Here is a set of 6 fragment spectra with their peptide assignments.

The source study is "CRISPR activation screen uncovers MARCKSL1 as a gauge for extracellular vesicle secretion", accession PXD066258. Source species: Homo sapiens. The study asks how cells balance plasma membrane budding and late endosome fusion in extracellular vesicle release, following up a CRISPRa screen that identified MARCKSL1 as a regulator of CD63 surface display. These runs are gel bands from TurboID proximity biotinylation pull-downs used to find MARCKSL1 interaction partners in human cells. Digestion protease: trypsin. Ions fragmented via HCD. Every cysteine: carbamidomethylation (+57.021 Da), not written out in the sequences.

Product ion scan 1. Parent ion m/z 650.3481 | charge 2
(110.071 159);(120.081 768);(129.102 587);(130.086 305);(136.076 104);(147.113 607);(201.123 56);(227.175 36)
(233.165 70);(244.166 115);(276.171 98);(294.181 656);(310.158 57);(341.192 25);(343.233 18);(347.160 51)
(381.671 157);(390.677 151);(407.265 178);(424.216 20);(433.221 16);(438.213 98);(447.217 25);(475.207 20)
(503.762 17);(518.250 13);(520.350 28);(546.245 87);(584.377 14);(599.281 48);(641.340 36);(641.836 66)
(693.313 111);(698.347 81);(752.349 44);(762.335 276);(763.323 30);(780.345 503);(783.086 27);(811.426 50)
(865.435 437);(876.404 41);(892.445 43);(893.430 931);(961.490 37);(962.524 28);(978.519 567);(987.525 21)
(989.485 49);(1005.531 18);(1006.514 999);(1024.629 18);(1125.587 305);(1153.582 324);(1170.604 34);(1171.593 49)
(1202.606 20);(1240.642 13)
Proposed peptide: RGTCAFSILFK
P(correct): 99%
Other candidates: none close
Mass error: +0.9 ppm | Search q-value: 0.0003 | Source protein: GTPase-activating protein and VPS9 domain-containing protein 1 (GAPVD1, Q14C86)
Peak assignments:
1006.514,b9
893.430,b8
120.081,imm. F
294.181,y2
147.113,y1
129.102,y1-H2O
978.519,a9
780.345,b7
865.435,a8
1153.582,b10
130.086,y1-NH3
1125.587,a10
762.335,b7-H2O
407.265,y3
381.671,b7-H2O^2+
390.677,b7^2+
693.313,b6
276.171,y2-H2O
438.213,b8-H2O^2+
546.245,b5
641.836,precursor-NH3^2+
201.123,SI internal
347.160,b6^2+
989.485,b9-NH3
752.349,a7
876.404,b8-NH3
227.175,IL internal
641.340,precursor-H2O^2+
763.323,b7-NH3
520.350,y4
447.217,b8^2+
475.207,b4
503.762,b9^2+
518.250,a5

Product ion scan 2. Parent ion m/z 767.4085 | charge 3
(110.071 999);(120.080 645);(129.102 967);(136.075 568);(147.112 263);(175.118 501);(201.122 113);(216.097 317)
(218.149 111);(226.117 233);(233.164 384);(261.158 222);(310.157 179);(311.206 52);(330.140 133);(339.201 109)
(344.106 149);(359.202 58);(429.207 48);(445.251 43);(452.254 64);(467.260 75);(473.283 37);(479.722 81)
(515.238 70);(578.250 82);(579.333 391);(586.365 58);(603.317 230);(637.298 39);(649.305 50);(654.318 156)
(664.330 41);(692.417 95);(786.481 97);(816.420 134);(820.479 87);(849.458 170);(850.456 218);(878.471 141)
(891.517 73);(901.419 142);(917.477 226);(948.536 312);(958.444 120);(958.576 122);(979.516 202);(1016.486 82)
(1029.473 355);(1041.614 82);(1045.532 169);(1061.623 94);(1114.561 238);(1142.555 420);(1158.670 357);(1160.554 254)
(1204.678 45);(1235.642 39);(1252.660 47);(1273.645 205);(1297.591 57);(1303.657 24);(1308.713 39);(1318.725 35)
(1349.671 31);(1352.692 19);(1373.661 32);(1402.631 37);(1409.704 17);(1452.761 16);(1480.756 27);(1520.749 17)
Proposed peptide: RAPTCSLDGALPLGAQIPAVHR
P(correct): 99%
Other candidates: none close
Mass error: -7.9 ppm | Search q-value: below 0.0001 | Source protein: FH1/FH2 domain-containing protein 1 (FHOD1, Q9Y613)
Peak assignments:
110.071,imm. H
175.118,y1
1142.555,b11
579.333,y5
1158.670,y11
1029.473,b10
948.536,y9
1114.561,a11
979.516,y19-H2O^2+
849.458,y17-NH3^2+
901.419,b8
958.444,b9
339.201,QIP internal
692.417,y6
1061.623,y10
820.479,y7
479.722,b9^2+
467.260,PLGAQ internal
891.517,y8
515.238,b10^2+
1480.756,b15
1352.692,b13
1409.704,b14
1452.761,a15

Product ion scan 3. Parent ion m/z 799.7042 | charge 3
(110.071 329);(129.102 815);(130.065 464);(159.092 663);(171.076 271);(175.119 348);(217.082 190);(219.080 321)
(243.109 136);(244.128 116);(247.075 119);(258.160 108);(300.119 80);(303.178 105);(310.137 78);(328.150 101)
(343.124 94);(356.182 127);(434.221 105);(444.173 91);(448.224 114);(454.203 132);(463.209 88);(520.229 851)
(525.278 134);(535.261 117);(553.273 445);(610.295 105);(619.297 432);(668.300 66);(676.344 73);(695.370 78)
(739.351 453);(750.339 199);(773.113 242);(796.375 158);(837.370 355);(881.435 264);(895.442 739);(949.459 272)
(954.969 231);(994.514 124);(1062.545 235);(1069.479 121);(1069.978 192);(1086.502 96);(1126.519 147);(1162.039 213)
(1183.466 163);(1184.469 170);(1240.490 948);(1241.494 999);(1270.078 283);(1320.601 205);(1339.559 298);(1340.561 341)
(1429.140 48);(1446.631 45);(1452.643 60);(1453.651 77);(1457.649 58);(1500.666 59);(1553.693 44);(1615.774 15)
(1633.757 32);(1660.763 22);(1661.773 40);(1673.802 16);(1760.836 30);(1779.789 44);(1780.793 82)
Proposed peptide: DMNQFGEGEQAKICLEIMQR
P(correct): 90%
Other candidates: none close
Mass error: -0.6 ppm | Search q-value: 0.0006 | Source protein: Vigilin (HDLBP, Q00341)
Peak assignments:
175.119,y1
219.080,a2
949.459,y7
881.435,y15^2+
1062.545,y8
954.969,y16^2+
247.075,b2
303.178,y2
434.221,y3
695.370,y11^2+
676.344,y5

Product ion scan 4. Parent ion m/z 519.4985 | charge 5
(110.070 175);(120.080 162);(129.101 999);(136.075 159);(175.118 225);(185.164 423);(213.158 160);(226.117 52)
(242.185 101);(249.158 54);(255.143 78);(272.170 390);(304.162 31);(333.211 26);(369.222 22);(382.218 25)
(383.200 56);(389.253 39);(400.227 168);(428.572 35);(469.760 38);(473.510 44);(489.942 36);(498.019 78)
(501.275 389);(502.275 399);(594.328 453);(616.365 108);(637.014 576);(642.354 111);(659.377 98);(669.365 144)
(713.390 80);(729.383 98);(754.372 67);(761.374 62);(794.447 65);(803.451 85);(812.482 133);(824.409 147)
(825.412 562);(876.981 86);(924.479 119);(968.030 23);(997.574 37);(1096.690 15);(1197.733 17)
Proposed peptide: IKFVIKRPELLTHSTTEVTQPR
P(correct): 90%
Other candidates: none close
Mass error: -7.3 ppm | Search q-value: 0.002 | Source protein: General transcription factor II-I (GTF2I, P78347)
Peak assignments:
272.170,y2
501.275,y4
175.118,y1
110.070,imm. H
400.227,y3
120.080,imm. F
924.479,y16-NH3^2+
242.185,b2
729.383,y6
255.143,y2-NH3
383.200,y3-NH3
389.253,b3
997.574,b17^2+
382.218,y3-H2O

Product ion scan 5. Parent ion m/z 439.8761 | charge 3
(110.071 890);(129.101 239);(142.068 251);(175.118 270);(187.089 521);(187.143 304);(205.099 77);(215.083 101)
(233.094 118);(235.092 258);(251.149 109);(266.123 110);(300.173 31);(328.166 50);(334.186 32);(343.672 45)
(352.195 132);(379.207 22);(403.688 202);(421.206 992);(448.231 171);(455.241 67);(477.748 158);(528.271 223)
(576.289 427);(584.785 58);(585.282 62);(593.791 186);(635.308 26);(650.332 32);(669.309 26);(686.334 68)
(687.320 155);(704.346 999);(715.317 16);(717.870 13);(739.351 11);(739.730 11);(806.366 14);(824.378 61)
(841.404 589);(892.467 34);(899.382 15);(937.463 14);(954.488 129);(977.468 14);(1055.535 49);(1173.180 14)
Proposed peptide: MMTLHQQCIR
P(correct): 99%
Other candidates: none close
Mass error: -6.6 ppm | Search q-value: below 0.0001 | Source protein: Elongin-A (ELOA, Q14241)
Peak assignments:
704.346,y5
421.206,y6^2+
110.071,imm. H
841.404,y6
576.289,y4
175.118,y1
235.092,a2
528.271,y8^2+
593.791,y9^2+
448.231,y3
477.748,y7^2+
687.320,y5-NH3
352.195,TLH internal
954.488,y7
233.094,MT internal
266.123,HQ internal
251.149,LH internal
215.083,MT-H2O internal
205.099,MT-CO internal
585.282,y9-NH3^2+
824.378,y6-NH3
584.785,y9-H2O^2+
1055.535,y8
334.186,TLH-H2O internal
379.207,LHQ internal
937.463,y7-NH3

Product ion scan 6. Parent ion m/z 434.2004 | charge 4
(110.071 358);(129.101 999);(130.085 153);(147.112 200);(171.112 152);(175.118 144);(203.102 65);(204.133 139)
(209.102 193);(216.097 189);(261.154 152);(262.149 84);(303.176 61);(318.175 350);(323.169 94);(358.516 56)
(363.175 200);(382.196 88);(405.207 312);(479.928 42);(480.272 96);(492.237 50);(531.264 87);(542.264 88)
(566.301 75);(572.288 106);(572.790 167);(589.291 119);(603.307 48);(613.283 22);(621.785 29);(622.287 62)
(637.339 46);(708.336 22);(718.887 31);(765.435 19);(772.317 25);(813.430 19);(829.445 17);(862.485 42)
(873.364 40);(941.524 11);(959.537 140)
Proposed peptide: HAPGAGGEPDGQAPTSER
P(correct): 90%
Other candidates: none close
Mass error: -2.3 ppm | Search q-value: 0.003 | Source protein: Immunoglobulin superfamily containing leucine-rich repeat protein 2 (ISLR2, Q6UXK2)
Peak assignments:
110.071,imm. H
363.175,b4
209.102,b2
175.118,y1
589.291,y5
492.237,y4